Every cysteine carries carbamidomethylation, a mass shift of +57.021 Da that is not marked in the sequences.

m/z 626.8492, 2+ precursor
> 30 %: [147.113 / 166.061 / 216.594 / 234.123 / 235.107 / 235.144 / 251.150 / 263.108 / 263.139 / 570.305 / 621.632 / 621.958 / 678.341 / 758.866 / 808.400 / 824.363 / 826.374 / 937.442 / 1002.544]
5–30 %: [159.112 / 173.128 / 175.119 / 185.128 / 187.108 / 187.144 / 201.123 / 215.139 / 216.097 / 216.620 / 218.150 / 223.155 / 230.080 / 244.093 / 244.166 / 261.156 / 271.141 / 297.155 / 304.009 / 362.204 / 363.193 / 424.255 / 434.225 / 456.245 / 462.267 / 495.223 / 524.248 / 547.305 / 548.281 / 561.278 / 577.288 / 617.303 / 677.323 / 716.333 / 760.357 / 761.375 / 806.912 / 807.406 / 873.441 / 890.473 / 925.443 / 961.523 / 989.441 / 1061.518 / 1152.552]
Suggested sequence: IHNDLLIASEK (prob. 99%)
Calculated mass: 1251.6823 Da
Error: +1.2 ppm
Share of listed intensity explained: 23%
Backbone bonds with an ion: 6 of 10
Precursor neutral mass: 1251.684 Da
Order not fixed by the main ion series: N3-L5, A8-E10
Peaks accounted for: 147.113 -> y1; 223.155 -> a2; 251.150 -> b2; 297.155 -> b5^2; 434.225 -> y4; 456.245 -> internal NDLL; 547.305 -> y5; 570.305 -> y10^2; 1002.544 -> y9
Probable second peptide in the scan: VSQLM[Oxidation]EWTNK, 2+, precursor 626.31. Ions: 187.108 -> b2; 261.156 -> y2; 362.204 -> y3; 548.281 -> y4; 677.323 -> y5; 824.363 -> y6; 937.442 -> y7

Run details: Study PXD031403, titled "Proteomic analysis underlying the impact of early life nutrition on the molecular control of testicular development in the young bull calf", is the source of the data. This one is from Bos taurus. Sample details: material: testes parenchyma. The protease here was trypsin. Acquired on Q Exactive with HCD.